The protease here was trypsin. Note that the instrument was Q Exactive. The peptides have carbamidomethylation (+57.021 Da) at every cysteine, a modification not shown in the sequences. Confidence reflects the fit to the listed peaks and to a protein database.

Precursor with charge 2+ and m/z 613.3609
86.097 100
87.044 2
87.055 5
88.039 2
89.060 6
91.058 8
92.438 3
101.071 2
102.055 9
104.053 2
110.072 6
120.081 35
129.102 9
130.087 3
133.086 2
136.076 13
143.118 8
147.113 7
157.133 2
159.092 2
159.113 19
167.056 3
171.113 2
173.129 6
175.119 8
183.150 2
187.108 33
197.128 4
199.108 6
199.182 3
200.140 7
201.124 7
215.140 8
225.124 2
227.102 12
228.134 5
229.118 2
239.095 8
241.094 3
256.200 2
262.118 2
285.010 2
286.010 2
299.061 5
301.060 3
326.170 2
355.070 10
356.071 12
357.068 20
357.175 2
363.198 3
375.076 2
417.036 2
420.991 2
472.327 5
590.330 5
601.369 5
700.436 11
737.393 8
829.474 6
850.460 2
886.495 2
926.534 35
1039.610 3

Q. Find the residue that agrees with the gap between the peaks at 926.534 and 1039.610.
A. The gap equals 113.076 and corresponds to leucine or isoleucine (L/I), which has a residue mass of 113.084.

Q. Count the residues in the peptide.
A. It has 11 residues.

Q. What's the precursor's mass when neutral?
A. 1224.707 Da, where the mass equals 2 times (m/z − 1.00728).

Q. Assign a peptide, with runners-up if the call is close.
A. SVLPEVEALLR (high, 99%)

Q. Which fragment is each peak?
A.
ion	m/z
L/I immonium	86.10
E immonium	102.06
a2	159.11
y1	175.12
b2	187.11
internal-PE-CO	199.11
internal-EV-CO	201.12
internal-PE	227.10
internal-EV	229.12
internal-PEV	326.17
y4	472.33
y5	601.37
y6	700.44
y7	829.47
y8	926.53
y9	1039.61

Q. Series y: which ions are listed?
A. y1, y4, y5, y6, y7, y8 and y9.

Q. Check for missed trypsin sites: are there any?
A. None were missed.